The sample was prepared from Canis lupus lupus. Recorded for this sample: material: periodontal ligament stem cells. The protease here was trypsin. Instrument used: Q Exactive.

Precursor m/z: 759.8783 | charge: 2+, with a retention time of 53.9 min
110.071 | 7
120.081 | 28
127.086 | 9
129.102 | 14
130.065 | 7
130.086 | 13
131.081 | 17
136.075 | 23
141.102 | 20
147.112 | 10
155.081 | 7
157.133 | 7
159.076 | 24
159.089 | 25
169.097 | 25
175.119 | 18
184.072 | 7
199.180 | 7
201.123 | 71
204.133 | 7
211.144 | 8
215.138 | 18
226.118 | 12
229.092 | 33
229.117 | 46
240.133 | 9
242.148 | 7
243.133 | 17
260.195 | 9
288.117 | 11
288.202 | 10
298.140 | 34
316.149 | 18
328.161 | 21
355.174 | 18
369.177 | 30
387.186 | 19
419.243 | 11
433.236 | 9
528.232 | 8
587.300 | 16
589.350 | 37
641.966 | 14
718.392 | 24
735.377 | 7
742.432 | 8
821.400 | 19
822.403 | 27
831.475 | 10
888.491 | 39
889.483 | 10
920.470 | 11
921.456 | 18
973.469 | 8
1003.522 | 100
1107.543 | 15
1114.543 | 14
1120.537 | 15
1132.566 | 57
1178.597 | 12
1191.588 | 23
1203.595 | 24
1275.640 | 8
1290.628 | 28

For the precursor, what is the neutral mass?
Mass (neutral) 1517.742 Da, computed as (m/z − 1.00728) × 2.

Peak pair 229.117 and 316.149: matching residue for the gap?
Delta = 87.032; match: serine (S) (residue mass 87.032).

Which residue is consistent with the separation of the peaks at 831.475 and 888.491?
The step is 57.016; glycine (G) has residue mass 57.021 and matches it.

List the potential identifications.
DLSAEN(deam)GLEGLMLR
P(correct): 0.99
Other contenders: none close

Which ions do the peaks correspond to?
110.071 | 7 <none>
120.081 | 28 <none>
127.086 | 9 <none>
129.102 | 14 <none>
130.065 | 7 <none>
130.086 | 13 <none>
131.081 | 17 <internal-SA-CO>
136.075 | 23 <none>
141.102 | 20 <none>
147.112 | 10 <none>
155.081 | 7 <none>
157.133 | 7 <none>
159.076 | 24 <internal-SA>
159.089 | 25 <none>
169.097 | 25 <none>
175.119 | 18 <y(1)>
184.072 | 7 <none>
199.180 | 7 <none>
201.123 | 71 <a(2)>
204.133 | 7 <none>
211.144 | 8 <none>
215.138 | 18 <internal-LE-CO>
226.118 | 12 <none>
229.092 | 33 <none>
229.117 | 46 <b(2)>
240.133 | 9 <none>
242.148 | 7 <none>
243.133 | 17 <internal-LE>
260.195 | 9 <none>
288.117 | 11 <internal-SAE>
288.202 | 10 <y(2)>
298.140 | 34 <b(3)-H2O>
316.149 | 18 <b(3)>
328.161 | 21 <none>
355.174 | 18 <none>
369.177 | 30 <b(4)-H2O>
387.186 | 19 <b(4)>
419.243 | 11 <y(3)>
433.236 | 9 <none>
528.232 | 8 <none>
587.300 | 16 <none>
589.350 | 37 <y(5)>
641.966 | 14 <none>
718.392 | 24 <y(6)>
735.377 | 7 <none>
742.432 | 8 <none>
821.400 | 19 <none>
822.403 | 27 <none>
831.475 | 10 <y(7)>
888.491 | 39 <y(8)>
889.483 | 10 <none>
920.470 | 11 <none>
921.456 | 18 <none>
973.469 | 8 <none>
1003.522 | 100 <y(9)>
1107.543 | 15 <none>
1114.543 | 14 <y(10)-H2O>
1120.537 | 15 <none>
1132.566 | 57 <y(10)>
1178.597 | 12 <none>
1191.588 | 23 <none>
1203.595 | 24 <y(11)>
1275.640 | 8 <none>
1290.628 | 28 <y(12)>